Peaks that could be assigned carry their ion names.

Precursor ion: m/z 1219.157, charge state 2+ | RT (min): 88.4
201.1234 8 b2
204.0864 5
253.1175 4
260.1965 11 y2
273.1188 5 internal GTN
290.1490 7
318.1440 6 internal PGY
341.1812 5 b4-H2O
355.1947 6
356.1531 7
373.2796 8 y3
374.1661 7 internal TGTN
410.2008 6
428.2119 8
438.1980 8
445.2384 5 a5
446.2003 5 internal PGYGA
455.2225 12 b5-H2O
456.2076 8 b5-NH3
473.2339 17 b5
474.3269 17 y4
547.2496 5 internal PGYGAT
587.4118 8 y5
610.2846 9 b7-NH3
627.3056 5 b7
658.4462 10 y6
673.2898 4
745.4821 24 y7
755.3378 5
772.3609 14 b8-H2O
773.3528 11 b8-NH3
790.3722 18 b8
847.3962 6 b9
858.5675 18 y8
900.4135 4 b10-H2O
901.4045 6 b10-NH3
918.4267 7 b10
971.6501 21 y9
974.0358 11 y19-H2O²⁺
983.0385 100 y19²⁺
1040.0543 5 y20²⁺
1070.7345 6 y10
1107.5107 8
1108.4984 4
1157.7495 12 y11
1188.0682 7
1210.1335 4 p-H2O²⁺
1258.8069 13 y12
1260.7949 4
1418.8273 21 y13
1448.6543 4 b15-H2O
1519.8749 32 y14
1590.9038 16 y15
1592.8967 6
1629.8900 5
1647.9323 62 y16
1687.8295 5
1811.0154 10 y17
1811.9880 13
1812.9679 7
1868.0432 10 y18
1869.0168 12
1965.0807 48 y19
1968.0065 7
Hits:
  VTGTNPGYGATC(+57.02)TSVLLSALTILK (99%)
Modifications: carbamidomethylation on C12
Share of listed intensity explained: 82%
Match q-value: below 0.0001
Precursor neutral mass: 2436.299 Da
Residues the ladder does not order: V1-T2, G3-T4, L23-K24

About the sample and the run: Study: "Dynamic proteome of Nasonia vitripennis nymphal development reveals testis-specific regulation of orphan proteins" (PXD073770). Sample organism: Nasonia vitripennis. The proteins had been digested by trypsin. Recorded on Q Exactive HF.